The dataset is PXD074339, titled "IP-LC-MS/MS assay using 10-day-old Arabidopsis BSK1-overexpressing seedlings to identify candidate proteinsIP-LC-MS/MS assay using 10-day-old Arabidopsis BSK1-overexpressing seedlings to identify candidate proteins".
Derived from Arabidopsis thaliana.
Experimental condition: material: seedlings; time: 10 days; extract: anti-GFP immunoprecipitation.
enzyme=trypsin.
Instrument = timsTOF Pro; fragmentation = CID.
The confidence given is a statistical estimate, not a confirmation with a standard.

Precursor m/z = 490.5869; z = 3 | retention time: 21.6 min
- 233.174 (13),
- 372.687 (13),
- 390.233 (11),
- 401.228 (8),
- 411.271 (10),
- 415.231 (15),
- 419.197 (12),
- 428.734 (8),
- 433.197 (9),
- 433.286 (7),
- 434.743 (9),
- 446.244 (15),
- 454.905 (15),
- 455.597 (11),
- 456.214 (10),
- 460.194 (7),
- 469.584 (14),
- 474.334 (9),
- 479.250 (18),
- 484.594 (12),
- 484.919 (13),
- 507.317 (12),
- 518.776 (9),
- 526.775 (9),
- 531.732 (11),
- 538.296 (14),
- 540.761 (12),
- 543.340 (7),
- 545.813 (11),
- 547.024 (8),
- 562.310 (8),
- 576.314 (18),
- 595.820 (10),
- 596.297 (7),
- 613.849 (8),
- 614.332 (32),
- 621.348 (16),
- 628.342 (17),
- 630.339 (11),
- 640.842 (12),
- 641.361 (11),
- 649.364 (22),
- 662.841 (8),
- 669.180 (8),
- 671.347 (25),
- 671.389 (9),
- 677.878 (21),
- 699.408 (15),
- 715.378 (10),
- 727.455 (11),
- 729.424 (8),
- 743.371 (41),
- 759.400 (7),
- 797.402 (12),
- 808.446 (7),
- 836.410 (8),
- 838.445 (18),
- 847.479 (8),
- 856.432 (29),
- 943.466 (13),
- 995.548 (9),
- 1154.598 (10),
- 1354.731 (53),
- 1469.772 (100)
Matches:
1. N[+0.9840]GWRVELSHKDK, probability 0.95
Modifications: deamidation on N1; Elemental formula: C64H100N20O20; Monoisotopic mass: 1468.7423 Da; Explained intensity: 29%; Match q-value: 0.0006; Observed mass: 1468.739 Da
Labelled peaks: y3 at 390.23; y7++ at 428.73; prec-H2O+++ at 484.59; prec-NH3+++ at 484.92; b9++ at 540.76; b10-H2O++ at 595.82; b5-H2O at 596.30; y5 at 614.33; y10-NH3++ at 640.84; y10++ at 649.36; y11++ at 677.88; y7-H2O at 838.45; b7 at 856.43; b8 at 943.47; y11 at 1354.73